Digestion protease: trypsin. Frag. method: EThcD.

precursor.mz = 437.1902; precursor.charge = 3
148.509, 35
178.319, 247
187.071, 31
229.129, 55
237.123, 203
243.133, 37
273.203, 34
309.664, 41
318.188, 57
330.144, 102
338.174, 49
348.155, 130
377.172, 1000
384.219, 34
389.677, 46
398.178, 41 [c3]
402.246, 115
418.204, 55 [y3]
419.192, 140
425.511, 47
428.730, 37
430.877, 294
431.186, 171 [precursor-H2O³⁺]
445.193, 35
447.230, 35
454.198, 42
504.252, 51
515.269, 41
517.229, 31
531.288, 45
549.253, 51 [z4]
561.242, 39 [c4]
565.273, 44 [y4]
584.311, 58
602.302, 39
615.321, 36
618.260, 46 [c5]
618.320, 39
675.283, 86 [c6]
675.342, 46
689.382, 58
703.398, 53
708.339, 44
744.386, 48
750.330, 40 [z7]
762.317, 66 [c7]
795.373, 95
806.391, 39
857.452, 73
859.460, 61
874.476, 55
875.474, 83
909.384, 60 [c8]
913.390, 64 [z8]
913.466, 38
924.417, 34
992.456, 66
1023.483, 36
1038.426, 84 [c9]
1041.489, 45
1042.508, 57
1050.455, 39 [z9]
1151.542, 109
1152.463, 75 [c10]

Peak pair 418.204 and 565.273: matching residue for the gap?
The spacing of 147.069 matches phenylalanine (F), whose residue mass is 147.068.

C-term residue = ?
Arginine (R)

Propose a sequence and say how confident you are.
QDHYGGSFENR
Probability: 99%
Other possibilities: none close
Probable co-eluting peptide: SRGEGFGSEVQR (3+), giving y3 402.25, y4 531.29, y5 618.32, y6 675.34